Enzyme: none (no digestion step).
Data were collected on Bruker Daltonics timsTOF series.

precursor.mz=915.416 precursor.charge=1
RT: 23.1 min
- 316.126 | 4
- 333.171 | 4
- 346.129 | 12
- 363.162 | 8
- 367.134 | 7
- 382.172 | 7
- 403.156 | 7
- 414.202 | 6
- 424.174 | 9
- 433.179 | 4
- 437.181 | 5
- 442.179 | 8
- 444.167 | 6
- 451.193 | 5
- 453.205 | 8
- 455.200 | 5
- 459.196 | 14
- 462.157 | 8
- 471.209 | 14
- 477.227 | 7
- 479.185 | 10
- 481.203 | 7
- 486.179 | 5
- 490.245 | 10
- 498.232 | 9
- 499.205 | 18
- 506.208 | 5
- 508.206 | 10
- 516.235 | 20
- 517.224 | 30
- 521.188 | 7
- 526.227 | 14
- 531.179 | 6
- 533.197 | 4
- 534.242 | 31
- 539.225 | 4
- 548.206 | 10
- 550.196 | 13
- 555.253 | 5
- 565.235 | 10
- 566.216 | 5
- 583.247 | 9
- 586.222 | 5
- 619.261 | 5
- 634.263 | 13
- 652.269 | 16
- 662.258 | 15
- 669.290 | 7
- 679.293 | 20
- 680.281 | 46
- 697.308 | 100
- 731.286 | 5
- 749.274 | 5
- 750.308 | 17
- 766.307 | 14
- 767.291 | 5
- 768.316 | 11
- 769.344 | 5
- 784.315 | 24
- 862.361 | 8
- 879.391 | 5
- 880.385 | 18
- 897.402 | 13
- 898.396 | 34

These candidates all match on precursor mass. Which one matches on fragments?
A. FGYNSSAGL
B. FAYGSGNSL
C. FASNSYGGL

Choose B, FAYGSGNSL. Count the b and y ions that match: 1 for A, 8 for B and 2 for C.

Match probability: 99%
Ions assigned:
m/z 697.308: b7+
m/z 680.281: b7-NH3+
m/z 898.396: precursor-NH3+
m/z 534.242: y6+
m/z 517.224: y6-NH3+
m/z 784.315: b8+
m/z 516.235: y6-H2O+
m/z 679.293: b7-H2O+
m/z 766.307: b8-H2O+
m/z 526.227: b5+
m/z 897.402: precursor-H2O+
m/z 346.129: internal SGNS
m/z 565.235: b6-H2O+
m/z 508.206: b5-H2O+
m/z 498.232: a5+
m/z 583.247: b6+
m/z 669.290: a7+
m/z 477.227: y5+
m/z 382.172: b3+
m/z 555.253: a6+
m/z 767.291: b8-NH3+
m/z 333.171: y3+
m/z 316.126: internal GSGN